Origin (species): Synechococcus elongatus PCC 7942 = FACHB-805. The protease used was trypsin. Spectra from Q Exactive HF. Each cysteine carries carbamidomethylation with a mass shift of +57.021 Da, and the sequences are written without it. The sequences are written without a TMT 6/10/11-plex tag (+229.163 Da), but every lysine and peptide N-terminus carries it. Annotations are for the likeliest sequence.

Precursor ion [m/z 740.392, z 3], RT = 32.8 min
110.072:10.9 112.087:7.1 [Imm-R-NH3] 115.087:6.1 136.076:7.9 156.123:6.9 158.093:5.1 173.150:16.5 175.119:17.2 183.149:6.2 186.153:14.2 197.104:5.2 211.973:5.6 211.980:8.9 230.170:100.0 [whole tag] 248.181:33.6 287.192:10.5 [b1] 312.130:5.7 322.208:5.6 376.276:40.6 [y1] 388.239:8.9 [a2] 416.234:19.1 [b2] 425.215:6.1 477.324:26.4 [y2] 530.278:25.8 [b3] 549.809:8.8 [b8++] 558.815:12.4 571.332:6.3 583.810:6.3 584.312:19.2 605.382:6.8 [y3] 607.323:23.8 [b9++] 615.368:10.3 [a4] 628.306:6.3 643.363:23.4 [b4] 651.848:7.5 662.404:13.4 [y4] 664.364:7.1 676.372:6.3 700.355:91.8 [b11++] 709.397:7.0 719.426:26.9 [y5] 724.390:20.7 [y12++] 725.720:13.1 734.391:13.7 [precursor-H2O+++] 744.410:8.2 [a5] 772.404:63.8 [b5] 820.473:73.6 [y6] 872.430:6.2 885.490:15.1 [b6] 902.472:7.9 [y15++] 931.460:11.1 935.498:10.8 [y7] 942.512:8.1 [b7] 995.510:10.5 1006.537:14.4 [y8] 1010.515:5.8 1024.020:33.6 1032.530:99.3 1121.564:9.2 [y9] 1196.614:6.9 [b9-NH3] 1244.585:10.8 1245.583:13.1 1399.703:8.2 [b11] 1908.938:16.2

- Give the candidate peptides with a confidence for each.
  1. GQ[+0.9840]NLELGRDADTGGQTK [confident, 98%]